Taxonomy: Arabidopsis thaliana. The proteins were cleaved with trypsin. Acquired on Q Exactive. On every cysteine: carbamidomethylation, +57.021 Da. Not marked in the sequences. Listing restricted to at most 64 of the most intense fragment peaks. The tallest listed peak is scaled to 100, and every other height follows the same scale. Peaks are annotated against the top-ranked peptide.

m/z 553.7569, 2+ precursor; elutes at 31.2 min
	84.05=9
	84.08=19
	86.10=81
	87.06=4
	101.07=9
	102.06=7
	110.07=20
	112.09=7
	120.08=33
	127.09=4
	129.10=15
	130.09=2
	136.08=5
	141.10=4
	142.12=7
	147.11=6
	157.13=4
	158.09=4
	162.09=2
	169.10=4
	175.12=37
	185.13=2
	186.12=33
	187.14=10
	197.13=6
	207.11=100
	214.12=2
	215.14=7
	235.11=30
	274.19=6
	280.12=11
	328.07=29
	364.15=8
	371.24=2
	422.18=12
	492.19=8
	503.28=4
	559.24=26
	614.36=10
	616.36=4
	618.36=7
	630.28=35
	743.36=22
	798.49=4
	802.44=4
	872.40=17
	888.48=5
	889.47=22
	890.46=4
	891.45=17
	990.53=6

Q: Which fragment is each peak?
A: a2 207.11; immonium L/I 86.10; y1 175.12; y5 630.28; immonium F 120.08; b2 235.11; y4 559.24; y6 743.36; immonium H 110.07; y7 872.40; y3 422.18; y4++ 280.12; immonium E-H2O 84.05; b3 364.15; immonium E 102.06; immonium R-NH3 112.09; internal LA-CO 157.13; y1-NH3 158.09; internal LA 185.13

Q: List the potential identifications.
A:
* SFELAHCSR 99%

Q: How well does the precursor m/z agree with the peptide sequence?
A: Theoretical m/z = 553.7560, thus error = +1.6 ppm.